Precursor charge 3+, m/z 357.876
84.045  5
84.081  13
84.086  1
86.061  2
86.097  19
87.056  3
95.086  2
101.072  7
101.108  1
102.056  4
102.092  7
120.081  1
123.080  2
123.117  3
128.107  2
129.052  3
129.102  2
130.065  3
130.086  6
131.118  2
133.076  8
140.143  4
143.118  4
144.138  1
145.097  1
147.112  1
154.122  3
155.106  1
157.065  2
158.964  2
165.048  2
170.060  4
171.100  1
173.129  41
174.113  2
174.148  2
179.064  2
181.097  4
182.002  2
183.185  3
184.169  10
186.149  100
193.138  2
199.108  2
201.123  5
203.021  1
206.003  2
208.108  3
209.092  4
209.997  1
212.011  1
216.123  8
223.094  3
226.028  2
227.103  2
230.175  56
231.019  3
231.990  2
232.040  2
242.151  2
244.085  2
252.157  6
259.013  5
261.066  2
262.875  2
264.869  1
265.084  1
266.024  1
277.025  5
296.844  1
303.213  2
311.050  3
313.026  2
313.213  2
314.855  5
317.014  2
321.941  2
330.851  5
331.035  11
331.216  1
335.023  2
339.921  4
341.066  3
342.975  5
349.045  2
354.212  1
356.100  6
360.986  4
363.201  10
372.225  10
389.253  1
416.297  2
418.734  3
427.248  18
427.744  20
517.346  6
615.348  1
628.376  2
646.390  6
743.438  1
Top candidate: SLQPETLRK 0.99
Cleavages seen: 7 of 8 | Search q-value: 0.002 | Precursor neutral mass: 1070.606 Da | Termini: one end was not made by the enzyme | Stretches of unproven order: S1-L2
Matched peaks: 147.112: y1 +K, 303.213: y2 +R, 416.297: y3 +L, 517.346: y4 +T, 646.390: y5 +E, 743.438: y6 +P, 372.225: y6++, 201.123: b2 +SL, 129.102: y1-H2O, 130.086: y1-NH3, 628.376: y5-H2O, 427.248: y7-H2O++, 427.744: y7-NH3++, 173.129: a2, 84.045: imm(E-H2O), 84.081: imm(K-NH3), 86.097: imm(L/I), 101.072: imm(Q), 101.108: imm(K), 102.056: imm(E)

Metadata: The analysed material came from Mus musculus. Mice with colitis induced by dextran sodium sulfate were compared with control mice to test how peripheral intestinal inflammation changes cerebrospinal fluid protein composition. Label-free proteomics was run on single-animal CSF samples. Sample conditions: material: cerebrospinal fluid; extract: ENRICH-iST bead enrichment. Proteins were digested with trypsin. The peptides were measured on Q Exactive.